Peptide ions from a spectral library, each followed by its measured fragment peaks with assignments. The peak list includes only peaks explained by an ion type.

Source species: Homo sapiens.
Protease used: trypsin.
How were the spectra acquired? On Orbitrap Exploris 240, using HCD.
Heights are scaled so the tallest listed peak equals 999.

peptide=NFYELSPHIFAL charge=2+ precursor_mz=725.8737
<173.1284, 25> (internal-LS-CO)
<191.1184, 26> (internal-FA-CO)
<201.1233, 41> (internal-LS)
<203.1390, 48> (y2+)
<207.1246, 49> (internal-PH-CO)
<219.1128, 41> (internal-FA)
<223.1544, 54> (internal-HI-CO)
<234.1236, 999> (a2+)
<235.1208, 333> (internal-PH)
<245.0925, 30> (b2-NH3+)
<251.1495, 115> (internal-HI)
<261.1601, 32> (internal-IF)
<262.1188, 260> (b2+)
<265.1189, 64> (internal-YE-CO)
<283.1436, 62> (internal-FY-CO)
<293.1130, 103> (internal-YE)
<304.1407, 39> (internal-SPH-H2O)
<311.1380, 27> (internal-FY)
<322.1519, 60> (internal-SPH)
<348.2032, 103> (internal-PHI)
<407.1711, 39> (b3-H2O+)
<408.1526, 54> (b3-NH3+)
<425.1818, 215> (b3+)
<435.2342, 110> (internal-LSPH)
<495.2686, 47> (internal-PHIF)
<554.2258, 34> (b4+)
<566.3094, 64> (internal-PHIFA)
<600.3501, 63> (y5+)
<697.4044, 179> (y6+)
<766.4324, 44> (y7-H2O+)
<784.4415, 66> (y7+)
<1026.5680, 63> (y9+)
<1189.6154, 101> (y10+)
Reliability: high, 99%

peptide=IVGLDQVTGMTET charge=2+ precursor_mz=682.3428
<185.1649, 770> (a2+)
<213.1598, 317> (b2+)
<231.0970, 999> (y2-H2O+)
<270.1813, 268> (b3+)
<272.1064, 151> (internal-TGM-H2O)
<290.1175, 93> (internal-TGM)
<332.1455, 226> (y3-H2O+)
<343.1628, 83> (internal-DQV)
<350.1564, 81> (y3+)
<385.2087, 96> (internal-VGLD)
<391.1657, 82> (internal-TGMT)
<414.1980, 80> (internal-GLDQ)
<498.2933, 58> (b5+)
<520.2074, 129> (y5-H2O+)
<626.3458, 110> (b6+)
<725.4198, 110> (b7+)
<883.4880, 111> (b9+)
Reliability: high, 99%